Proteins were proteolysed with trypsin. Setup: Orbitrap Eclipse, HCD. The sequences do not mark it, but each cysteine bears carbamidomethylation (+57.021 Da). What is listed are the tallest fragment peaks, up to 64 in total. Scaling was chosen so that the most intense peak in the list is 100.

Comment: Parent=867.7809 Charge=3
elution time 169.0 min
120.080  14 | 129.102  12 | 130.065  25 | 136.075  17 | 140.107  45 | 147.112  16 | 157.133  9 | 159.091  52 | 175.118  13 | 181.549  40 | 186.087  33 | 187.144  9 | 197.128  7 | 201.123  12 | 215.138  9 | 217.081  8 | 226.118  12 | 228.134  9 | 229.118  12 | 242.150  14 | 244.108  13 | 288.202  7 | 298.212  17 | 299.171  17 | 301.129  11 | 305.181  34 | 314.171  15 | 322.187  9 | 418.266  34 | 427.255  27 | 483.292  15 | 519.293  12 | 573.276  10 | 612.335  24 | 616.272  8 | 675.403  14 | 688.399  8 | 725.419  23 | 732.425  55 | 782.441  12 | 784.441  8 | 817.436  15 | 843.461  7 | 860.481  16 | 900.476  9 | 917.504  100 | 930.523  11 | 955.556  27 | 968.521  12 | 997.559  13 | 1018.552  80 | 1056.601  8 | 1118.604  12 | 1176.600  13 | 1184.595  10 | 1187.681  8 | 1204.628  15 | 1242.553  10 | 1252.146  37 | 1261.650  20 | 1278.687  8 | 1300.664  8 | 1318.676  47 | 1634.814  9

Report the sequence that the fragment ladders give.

Precursor: m/z 867.7809; charge: 3+; neutral mass: 2600.321 Da.

y ions: C-terminus first, starting mass water plus a proton (19.018):
y1 147.112: +128.094 = K
y3 305.181: +158.069 = maybe A + S, or G + T; order not shown
y4 418.266: +113.085 = L/I
y ion 675.403: +257.137 = maybe E + K, or R + T; order not shown
y ion 732.425: +57.022 = G
y ion 860.481: +128.056 = Q
y ion 917.504: +57.023 = G
y ion 1018.552: +101.048 = T
y ion 1204.628: +186.076 = W
y ion 1261.650: +57.022 = G
y ion 1318.676: +57.026 = G
MH+ - last y ion: 1282.65 = residues not identified by this step

b series, N-terminal residue first, counted from a proton (1.007):
b2 186.087: +185.080 = maybe A + N, or G + Q; order not shown
b3 299.171: +113.084 = L/I
b ion 483.292: +184.121 = maybe A + L/I; order not shown
b ion 612.335: +129.043 = E
b ion 725.419: +113.084 = L/I
b ion 782.441: +57.022 = G
b ion 968.521: +186.080 = W
b ion 1184.595: +216.074 = maybe D + T, or E + S; order not shown

Given the precursor mass, the b ion at 1184.595 and the y ion at 1318.676 break bonds that are 99.06 apart: V

What the steps support is [185.080]L[184.121]ELGW[216.074]VGGWTGQG[257.137]L[158.069]K; they leave the rest open. Each L may be isoleucine.

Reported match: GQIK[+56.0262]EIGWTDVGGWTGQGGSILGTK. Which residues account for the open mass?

Gap 185.080 -> GQ (185.080)
Gap 184.121 -> K[+56.0262] (184.121)
Gap 216.074 -> TD (216.075)
Gap 257.137 -> GSI (257.138)
Gap 158.069 -> GT (158.069)
Whole peptide: calculated 2600.323 Da, measured 2600.321.

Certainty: 90%
Peaks accounted for: {"917.504": "y10+", "1018.552": "y11+", "732.425": "y8+", "159.091": "imm W", "1318.676": "y14+", "305.181": "y3+", "418.266": "y4+", "186.087": "b2+", "427.255": "int. IK[+56.0262]E", "612.335": "b5+", "725.419": "b6+", "1261.650": "y13+", "298.212": "int. IK[+56.0262]", "299.171": "b3+", "860.481": "y9+", "147.112": "y1+", "314.171": "int. K[+56.0262]E", "1204.628": "y12+", "483.292": "b4+", "675.403": "y7+", "242.150": "b4++", "244.108": "int. GW", "968.521": "b8+", "782.441": "b7+", "201.123": "y4-NH3++", "129.102": "y1-H2O+", "301.129": "int. GGW", "1184.595": "b10+", "900.476": "y10-NH3+", "1300.664": "y14-H2O+", "217.081": "int. TD", "843.461": "y9-NH3+"}